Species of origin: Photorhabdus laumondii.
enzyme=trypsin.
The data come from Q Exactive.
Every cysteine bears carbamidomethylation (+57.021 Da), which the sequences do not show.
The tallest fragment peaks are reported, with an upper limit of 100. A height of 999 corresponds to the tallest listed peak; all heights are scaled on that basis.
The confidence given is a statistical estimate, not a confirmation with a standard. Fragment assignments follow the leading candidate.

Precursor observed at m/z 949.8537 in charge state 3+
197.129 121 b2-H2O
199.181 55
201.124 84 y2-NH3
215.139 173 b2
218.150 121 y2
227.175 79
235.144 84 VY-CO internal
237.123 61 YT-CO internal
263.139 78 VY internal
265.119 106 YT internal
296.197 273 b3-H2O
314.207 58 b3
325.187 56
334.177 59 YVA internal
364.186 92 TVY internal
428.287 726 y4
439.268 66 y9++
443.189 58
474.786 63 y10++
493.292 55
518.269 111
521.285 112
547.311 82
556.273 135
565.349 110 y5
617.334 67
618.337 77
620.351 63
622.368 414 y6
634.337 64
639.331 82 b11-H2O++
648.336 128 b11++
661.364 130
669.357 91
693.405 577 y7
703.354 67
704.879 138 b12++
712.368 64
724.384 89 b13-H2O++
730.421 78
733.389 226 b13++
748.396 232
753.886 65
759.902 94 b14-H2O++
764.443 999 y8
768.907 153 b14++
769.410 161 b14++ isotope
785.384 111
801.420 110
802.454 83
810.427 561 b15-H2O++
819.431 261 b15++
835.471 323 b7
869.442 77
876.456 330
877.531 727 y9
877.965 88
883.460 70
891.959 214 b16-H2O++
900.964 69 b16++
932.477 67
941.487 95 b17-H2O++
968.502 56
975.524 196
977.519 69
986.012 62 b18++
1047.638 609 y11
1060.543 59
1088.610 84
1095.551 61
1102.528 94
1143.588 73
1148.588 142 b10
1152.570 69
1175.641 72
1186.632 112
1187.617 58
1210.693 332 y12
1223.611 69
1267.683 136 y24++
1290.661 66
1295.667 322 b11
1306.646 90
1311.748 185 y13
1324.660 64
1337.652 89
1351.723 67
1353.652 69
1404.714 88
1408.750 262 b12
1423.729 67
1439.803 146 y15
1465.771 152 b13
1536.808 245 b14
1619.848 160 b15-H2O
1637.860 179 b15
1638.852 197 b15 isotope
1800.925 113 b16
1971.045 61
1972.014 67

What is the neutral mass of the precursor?
(m/z − 1.00728) × 3 = 2846.539 Da.

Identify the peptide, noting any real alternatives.
LTVYTTRPDTFLGATYVAIAAGHPLAK (99%)